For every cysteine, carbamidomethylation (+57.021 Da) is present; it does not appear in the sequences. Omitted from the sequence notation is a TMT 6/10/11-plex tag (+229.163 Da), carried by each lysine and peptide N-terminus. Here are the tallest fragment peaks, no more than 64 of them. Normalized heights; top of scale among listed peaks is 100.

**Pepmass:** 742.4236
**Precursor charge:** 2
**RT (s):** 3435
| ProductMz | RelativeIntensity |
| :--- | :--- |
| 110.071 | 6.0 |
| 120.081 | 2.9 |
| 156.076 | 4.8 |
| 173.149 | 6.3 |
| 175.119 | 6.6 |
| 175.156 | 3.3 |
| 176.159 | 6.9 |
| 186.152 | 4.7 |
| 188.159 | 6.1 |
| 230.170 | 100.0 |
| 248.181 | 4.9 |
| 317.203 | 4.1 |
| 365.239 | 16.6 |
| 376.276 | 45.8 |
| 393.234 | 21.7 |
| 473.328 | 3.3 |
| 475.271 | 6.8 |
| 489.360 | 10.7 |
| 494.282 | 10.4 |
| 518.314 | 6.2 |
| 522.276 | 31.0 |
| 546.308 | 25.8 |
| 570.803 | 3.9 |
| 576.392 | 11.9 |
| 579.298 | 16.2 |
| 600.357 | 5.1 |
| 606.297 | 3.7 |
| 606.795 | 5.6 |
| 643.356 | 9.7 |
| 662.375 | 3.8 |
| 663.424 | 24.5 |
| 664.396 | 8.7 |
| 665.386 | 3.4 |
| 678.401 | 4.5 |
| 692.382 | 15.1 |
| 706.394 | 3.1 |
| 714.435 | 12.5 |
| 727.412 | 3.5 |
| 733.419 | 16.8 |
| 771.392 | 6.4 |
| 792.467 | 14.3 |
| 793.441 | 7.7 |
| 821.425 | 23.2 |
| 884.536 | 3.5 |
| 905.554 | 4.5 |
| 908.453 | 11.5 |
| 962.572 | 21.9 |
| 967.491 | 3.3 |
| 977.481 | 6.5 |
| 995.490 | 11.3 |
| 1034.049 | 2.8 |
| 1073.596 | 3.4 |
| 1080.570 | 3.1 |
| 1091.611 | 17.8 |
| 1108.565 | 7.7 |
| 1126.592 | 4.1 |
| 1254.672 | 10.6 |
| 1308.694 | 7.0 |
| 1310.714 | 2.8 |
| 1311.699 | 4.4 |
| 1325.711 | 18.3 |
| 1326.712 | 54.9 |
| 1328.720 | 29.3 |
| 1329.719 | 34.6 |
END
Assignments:
- y1 +K, 376.276
- y2 +L, 489.360
- y3 +S, 576.392
- y4 +S, 663.424
- y5 +E, 792.467
- y6 +L, 905.554
- y7 +G, 962.572
- y8 +E, 1091.611
- y8(2+), 546.308
- b1 +Y, 393.234
- b2 +E, 522.276
- b3 +G, 579.298
- b4 +L, 692.382
- b5 +E, 821.425
- b6 +S, 908.453
- b7 +S, 995.490
- b8 +L, 1108.565
- y8-H2O, 1073.596
- b7-H2O, 977.481
- a1, 365.239
- a2, 494.282
- a7, 967.491
- precursor-H2O(2+), 733.419
- whole tag, 230.170
Likeliest peptide: YEGLESSLK [99%]
Mods: only the fixed ones
Theoretical neutral mass: 1482.8336 Da
Explained intensity: 59%
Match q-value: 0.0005
Organism: Mus musculus
Order not shown by the fragments: none

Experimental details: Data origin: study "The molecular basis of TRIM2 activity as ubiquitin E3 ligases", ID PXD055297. Species in the dataset: Homo sapiens and Mus musculus. Sample details: method: TMT isobaric labelling, high pH reversed-phase fractionation, nanoLC-MS/MS DDA; fraction: fraction 11. Digestion of the proteins employed trypsin. Fragmented using HCD.